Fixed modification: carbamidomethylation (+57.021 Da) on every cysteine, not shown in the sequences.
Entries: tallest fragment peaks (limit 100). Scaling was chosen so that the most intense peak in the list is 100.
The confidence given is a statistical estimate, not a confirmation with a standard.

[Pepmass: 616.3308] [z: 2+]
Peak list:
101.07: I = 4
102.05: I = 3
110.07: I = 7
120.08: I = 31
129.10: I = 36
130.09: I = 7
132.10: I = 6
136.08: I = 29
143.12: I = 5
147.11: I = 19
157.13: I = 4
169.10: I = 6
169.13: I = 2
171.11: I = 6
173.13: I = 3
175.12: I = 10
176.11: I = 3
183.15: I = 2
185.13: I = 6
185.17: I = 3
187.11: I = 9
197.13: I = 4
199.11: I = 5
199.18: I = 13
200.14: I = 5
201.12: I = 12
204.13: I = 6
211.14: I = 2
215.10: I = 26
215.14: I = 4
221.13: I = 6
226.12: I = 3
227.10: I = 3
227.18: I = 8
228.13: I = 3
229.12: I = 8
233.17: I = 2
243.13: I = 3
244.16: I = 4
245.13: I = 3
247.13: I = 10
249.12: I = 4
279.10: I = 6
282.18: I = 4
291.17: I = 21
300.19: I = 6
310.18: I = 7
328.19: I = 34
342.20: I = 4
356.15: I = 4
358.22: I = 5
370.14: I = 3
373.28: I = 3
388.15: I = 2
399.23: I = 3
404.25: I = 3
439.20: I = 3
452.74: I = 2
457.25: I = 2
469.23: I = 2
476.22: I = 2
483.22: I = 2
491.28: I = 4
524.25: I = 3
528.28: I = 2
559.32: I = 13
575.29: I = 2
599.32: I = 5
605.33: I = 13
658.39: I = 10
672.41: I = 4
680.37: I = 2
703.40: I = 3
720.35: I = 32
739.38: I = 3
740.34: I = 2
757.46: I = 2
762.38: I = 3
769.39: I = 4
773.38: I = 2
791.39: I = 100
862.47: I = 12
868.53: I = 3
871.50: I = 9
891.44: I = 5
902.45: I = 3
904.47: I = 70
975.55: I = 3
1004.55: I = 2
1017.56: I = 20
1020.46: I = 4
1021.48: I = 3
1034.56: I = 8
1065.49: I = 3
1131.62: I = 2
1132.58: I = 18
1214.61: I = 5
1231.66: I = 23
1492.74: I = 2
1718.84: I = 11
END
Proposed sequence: VDILADNSISGK - firm
Modifications: none
Calculated mass: 1230.6456 Da
Error: +1.2 ppm
Explained intensity: 59%
Backbone bonds with an ion: 11 of 11
Observed mass: 1230.647 Da
Fragment annotation: y1 (147.11), y2 (204.13), y3 (291.17), y4 (404.25), y5 (491.28), y6 (605.33), y7 (720.35), y8 (791.39), y9 (904.47), y9²⁺ (452.74), y10 (1017.56), y11 (1132.58), b2 (215.10), b3 (328.19), y1-H2O (129.10), y1-NH3 (130.09), y8-H2O (773.38), b3-H2O (310.18), a2 (187.11), a3 (300.19), precursor (1231.66), internal LA-CO (157.13), internal SI-CO (173.13), internal LA (185.13), internal IL-CO (199.18), internal SI (201.12), internal IL (227.18), internal DI (229.12), internal DIL (342.20), internal ADNS (388.15)

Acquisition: This sample is of Nicotiana benthamiana origin. The sample: material: leaf nuclear fractions and isolated Cajal bodies; extract: fluorescence-activated sorted nuclei and particles, crosslink reversed; method: label-free, Orbitrap Exploris 480, top20 HCD; pooled peak list. Proteolytic enzyme: trypsin. Multiply charged fragments may be listed at their singly charged m/z, since the data were charge-deconvoluted.